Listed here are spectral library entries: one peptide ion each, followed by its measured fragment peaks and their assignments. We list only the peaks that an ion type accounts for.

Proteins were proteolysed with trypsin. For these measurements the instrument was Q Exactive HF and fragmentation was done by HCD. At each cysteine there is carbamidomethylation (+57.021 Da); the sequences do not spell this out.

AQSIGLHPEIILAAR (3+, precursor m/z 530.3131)
171.113, 137 int IG
175.120, 81 y1
183.077, 229 b2-NH3
199.108, 101 int PE-CO
200.103, 249 b2
223.156, 55 int LH-CO
227.103, 65 int PE
251.151, 55 int LH
258.145, 79 int SIG
287.136, 77 b3
308.173, 103 int GLH
430.280, 79 y4
441.776, 124 y8²⁺
501.299, 113 y9-H2O²⁺
510.306, 166 y9²⁺
543.364, 56 y5
595.362, 185 y11²⁺
651.900, 84 y12²⁺
652.403, 94 y12²⁺ isotope
695.416, 448 y13²⁺
750.932, 148 y14-NH3²⁺
785.494, 58 y7
882.542, 1000 y8
1019.607, 123 y9
How sure: high

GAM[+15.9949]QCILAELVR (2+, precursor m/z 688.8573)
175.120, 279 y1
201.090, 26 int AE
212.104, 109 b3-CH4SO
258.092, 45 b3-H2O
274.123, 28 int CI
274.189, 96 y2
276.102, 506 b3
289.100, 43 int QC
314.172, 44 int LAE
340.165, 48 b4-CH4SO
347.138, 27 int AM[+15.9949]Q
387.274, 229 y3
402.183, 33 int QCI
404.162, 94 b4
436.137, 66 int M[+15.9949]QC
500.192, 55 b5-CH4SO
516.319, 236 y4
542.304, 89 y9-H2O²⁺
564.190, 72 b5
587.354, 664 y5
592.825, 64 y10-CH4SO²⁺
624.829, 50 y10²⁺
625.331, 62 y10²⁺ isotope
656.855, 172 precursor-CH4SO²⁺
700.437, 1000 y6
813.521, 762 y7
956.534, 41 y8-NH3
973.555, 915 y8
1083.606, 30 y9-H2O
1084.596, 206 y9-NH3
1101.609, 646 y9
How sure: high

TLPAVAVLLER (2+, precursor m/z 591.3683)
141.103, 332 int PA-CO
143.118, 131 int AV-CO
169.098, 742 int PA
171.114, 47 int AV
175.119, 100 y1
187.145, 851 a2
215.140, 192 b2
268.166, 327 int PAV
304.163, 39 y2
339.204, 212 int PAVA
417.247, 126 y3
438.271, 108 int PAVAV
475.295, 22 y9-H2O²⁺
484.302, 707 y9²⁺
530.332, 295 y4
551.354, 39 int PAVAVL
629.400, 338 y5
700.436, 834 y6
799.505, 718 y7
870.542, 443 y8
967.596, 1000 y9
How sure: high